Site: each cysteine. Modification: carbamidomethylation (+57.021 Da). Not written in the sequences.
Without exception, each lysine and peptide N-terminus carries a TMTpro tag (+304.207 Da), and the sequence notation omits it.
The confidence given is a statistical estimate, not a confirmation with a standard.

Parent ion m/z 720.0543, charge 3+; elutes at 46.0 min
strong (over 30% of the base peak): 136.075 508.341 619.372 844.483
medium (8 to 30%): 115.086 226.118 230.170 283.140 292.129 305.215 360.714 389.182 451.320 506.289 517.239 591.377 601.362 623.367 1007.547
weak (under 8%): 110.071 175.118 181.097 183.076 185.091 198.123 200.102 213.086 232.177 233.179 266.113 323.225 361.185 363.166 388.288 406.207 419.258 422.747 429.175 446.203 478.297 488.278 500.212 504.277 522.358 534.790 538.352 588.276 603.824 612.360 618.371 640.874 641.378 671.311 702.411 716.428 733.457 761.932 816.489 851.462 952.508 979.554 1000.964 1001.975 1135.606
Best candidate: NSLPQYQATMPDGK
Certainty: firm
Molecular formula: C82[13C]14H154N20[15N]4O29S
Calculated mass: 2157.1385 Da
Share of listed intensity explained: 78%
Cleavages seen: 13 of 13
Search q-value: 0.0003
Protein: Zinc finger MYM-type protein 2 (ZMYM2, Q9UBW7)
Order not fixed by the main ion series: none
Peak labels:
136.08	imm Y
185.09	int PD-CO
198.12	int PQ-CO
200.10	int QA
213.09	int PD
226.12	int PQ
292.13	int QY
305.22	cleaved tag
360.71	y4²⁺
363.17	int YQA
389.18	int PQY
419.26	b1
451.32	y1
478.30	a2
488.28	b2-H2O
506.29	b2
508.34	y2
517.24	int PQYQ
588.28	int PQYQA
591.38	a3
601.36	b3-H2O
619.37	b3
623.37	y3
702.41	y4-H2O
716.43	b4
816.49	a5
844.48	b5
851.46	y5
952.51	y6
979.55	a6
1007.55	b6
1135.61	b7

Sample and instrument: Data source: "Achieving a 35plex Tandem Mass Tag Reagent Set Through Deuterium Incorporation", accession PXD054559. Taxonomy: Homo sapiens. Cell lysis in 8 M urea/EPPS, reduction (TCEP), alkylation (iodoacetamide), chloroform-methanol precipitation, Lys-C/trypsin digestion, TMTpro/TMTproD labelling with bridge channel, pooling, Sep-Pak desalting; Orbitrap Exploris 480 / Eclipse LC-MS/MS. Conditions of this sample: material: cells. Protease used: trypsin. Fragmentation: HCD.